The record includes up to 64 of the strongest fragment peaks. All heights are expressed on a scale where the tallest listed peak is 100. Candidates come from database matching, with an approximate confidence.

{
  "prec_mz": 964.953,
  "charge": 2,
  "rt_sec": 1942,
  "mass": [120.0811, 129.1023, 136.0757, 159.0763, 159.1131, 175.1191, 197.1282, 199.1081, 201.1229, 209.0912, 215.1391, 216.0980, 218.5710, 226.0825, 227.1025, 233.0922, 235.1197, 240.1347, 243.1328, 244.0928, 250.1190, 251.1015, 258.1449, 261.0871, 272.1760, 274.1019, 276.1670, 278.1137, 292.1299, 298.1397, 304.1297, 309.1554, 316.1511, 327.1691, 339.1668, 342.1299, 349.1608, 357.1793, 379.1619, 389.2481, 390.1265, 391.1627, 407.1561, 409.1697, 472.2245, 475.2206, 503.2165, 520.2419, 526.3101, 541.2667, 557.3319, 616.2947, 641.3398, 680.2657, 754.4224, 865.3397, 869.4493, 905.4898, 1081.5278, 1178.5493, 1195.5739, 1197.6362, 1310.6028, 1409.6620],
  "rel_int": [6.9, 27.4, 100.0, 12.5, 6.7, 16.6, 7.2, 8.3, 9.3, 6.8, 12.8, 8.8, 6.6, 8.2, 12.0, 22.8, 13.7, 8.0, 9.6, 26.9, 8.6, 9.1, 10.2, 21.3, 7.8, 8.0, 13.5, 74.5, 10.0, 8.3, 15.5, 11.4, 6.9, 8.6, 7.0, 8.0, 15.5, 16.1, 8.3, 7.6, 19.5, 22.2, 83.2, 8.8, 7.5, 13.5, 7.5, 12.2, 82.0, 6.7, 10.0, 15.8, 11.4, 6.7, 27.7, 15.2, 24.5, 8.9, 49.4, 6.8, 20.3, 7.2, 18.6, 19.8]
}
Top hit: YNEIVDNPDDIDHITR (secure, 99%)
Modifications: none
Bond coverage: 13 of 15
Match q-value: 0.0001
Precursor neutral mass: 1927.891 Da
Cleavage: one end was not made by the enzyme
Order not shown by the fragments: Y1-N2, P8-D9
Interpreted peaks:
- imm(Y), 136.0757
- y1, 175.1191
- int IT-H2O, 197.1282
- int IT, 215.1391
- int NE-CO, 216.0980
- int NE-H2O, 226.0825
- int EI, 243.1328
- int NE, 244.0928
- a2, 250.1190
- b2-NH3, 261.0871
- y2, 276.1670
- b2, 278.1137
- int NEI-H2O, 339.1668
- int NEI, 357.1793
- a3, 379.1619
- y3, 389.2481
- b3-NH3, 390.1265
- b3, 407.1561
- b4-NH3, 503.2165
- b4, 520.2419
- y4, 526.3101
- y9^2+, 541.2667
- y5, 641.3398
- y6, 754.4224
- y7, 869.4493
- y9, 1081.5278
- y10-NH3, 1178.5493
- y10, 1195.5739
- y11, 1310.6028
- y12, 1409.6620

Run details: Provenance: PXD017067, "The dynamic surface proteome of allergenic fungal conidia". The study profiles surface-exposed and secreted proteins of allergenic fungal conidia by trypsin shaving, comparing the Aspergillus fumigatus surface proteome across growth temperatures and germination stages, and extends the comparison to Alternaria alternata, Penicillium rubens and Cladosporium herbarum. The protein sample was treated with trypsin for digestion. Acquisition instrument: Q Exactive.